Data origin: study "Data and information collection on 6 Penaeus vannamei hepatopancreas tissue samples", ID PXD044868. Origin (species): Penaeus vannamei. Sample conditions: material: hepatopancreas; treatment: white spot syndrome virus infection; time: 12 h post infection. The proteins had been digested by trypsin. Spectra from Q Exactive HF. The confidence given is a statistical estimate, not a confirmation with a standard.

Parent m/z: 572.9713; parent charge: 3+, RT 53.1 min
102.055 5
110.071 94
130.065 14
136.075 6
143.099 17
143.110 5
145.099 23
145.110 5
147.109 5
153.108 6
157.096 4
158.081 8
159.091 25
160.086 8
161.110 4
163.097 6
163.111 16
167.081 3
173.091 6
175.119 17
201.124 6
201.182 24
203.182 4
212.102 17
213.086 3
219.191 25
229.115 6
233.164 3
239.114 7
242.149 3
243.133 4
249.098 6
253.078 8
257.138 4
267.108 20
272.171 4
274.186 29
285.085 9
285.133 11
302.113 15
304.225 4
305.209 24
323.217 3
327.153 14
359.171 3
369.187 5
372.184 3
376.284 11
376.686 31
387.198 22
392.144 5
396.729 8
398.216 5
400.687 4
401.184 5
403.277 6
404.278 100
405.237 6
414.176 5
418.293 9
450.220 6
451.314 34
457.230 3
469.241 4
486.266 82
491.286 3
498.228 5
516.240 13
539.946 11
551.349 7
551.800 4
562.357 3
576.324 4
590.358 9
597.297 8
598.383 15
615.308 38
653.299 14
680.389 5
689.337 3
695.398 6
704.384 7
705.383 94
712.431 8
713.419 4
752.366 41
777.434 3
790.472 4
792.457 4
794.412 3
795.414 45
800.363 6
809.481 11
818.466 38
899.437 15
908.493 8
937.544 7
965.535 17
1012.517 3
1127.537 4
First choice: (itraq8)-VWDLFHEPDRV (firm, 99%)
Explained intensity: 59% | Peptide ends: one end was not made by the enzyme
Matched peaks: 102.055 -> imm. E; 110.071 -> imm. H; 159.091 -> imm. W; 201.124 -> internal DL-CO; 213.086 -> internal PD; 229.115 -> internal DL; 239.114 -> internal HE-CO; 249.098 -> internal HE-H2O; 257.138 -> internal FH-CO; 267.108 -> internal HE; 274.186 -> y2; 285.133 -> internal FH; 302.113 -> internal WD; 305.209 -> whole tag; 369.187 -> internal PDR; 372.184 -> y3-NH3; 376.284 -> a1; 376.686 -> y6++; 398.216 -> internal LFH; 404.278 -> b1; 414.176 -> internal FHE; 450.220 -> y7++; 469.241 -> y4-NH3; 486.266 -> y4; 498.228 -> internal EPDR; 551.800 -> b6++; 590.358 -> b2; 597.297 -> y5-H2O; 615.308 -> y5; 705.383 -> b3; 752.366 -> y6; 790.472 -> a4; 818.466 -> b4; 899.437 -> y7; 937.544 -> a5; 965.535 -> b5; 1012.517 -> y8; 1127.537 -> y9